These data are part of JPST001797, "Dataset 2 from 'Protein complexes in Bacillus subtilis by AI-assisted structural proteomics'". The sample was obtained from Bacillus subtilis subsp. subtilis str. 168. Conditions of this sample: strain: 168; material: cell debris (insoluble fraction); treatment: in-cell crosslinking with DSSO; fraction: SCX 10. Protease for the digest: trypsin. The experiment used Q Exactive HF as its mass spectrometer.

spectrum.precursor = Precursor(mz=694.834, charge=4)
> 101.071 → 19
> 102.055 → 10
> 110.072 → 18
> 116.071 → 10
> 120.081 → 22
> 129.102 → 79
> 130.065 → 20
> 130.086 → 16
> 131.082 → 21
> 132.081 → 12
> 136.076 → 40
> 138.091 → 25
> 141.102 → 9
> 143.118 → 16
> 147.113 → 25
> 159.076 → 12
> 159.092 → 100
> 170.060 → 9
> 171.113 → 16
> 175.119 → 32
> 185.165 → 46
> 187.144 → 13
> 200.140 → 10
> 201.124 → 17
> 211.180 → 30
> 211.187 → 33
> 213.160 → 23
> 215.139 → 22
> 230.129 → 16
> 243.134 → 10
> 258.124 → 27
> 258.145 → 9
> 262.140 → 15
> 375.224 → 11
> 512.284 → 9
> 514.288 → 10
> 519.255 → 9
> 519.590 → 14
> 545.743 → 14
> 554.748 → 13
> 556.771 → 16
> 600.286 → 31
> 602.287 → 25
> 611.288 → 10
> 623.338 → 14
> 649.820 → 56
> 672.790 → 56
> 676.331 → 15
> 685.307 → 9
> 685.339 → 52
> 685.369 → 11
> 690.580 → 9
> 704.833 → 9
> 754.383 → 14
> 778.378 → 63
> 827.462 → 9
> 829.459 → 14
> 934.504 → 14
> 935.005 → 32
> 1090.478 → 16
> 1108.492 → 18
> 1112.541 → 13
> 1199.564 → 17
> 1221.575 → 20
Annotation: 147.113 -> y1, 262.140 -> y2, 375.224 -> y3, 512.284 -> y4, 754.383 -> y6, 1112.541 -> y10, 556.771 -> y10++, 1199.564 -> y11, 600.286 -> y11++, 649.820 -> y12++, 685.339 -> y13++, 778.378 -> y14++, 519.255 -> y14+++, 159.076 -> b2, 1108.492 -> b10, 554.748 -> b10++, 1221.575 -> b11, 611.288 -> b11++, 129.102 -> y1-H2O, 130.086 -> y1-NH3, 676.331 -> y13-H2O++, 1090.478 -> b10-H2O, 545.743 -> b10-H2O++, 602.287 -> b11-H2O++, 131.082 -> a2, 690.580 -> parent-NH3++++, 143.118 -> AV-CO internal, 171.113 -> AV internal, 187.144 -> TI-CO internal, 215.139 -> TI internal, 230.129 -> WA-CO internal, 258.124 -> WA internal, 258.145 -> AVS internal, 101.071 -> Imm-Q, 102.055 -> Imm-E, 110.072 -> Imm-H, 136.076 -> Imm-Y, 159.092 -> Imm-W, 519.590 -> y14+++ iso1
Candidates:
1. SAQEQGKDYTIWAVSGDSVQNHIDK (99%)
Monoisotopic mass: 2775.3100 Da | Intensity explained: 65% | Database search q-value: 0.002 | Taxon: Bacillus subtilis | Precursor neutral mass: 2775.307 Da | Order not shown by the fragments: S1-A2, Q3-T10, G16-V19, Q20-N21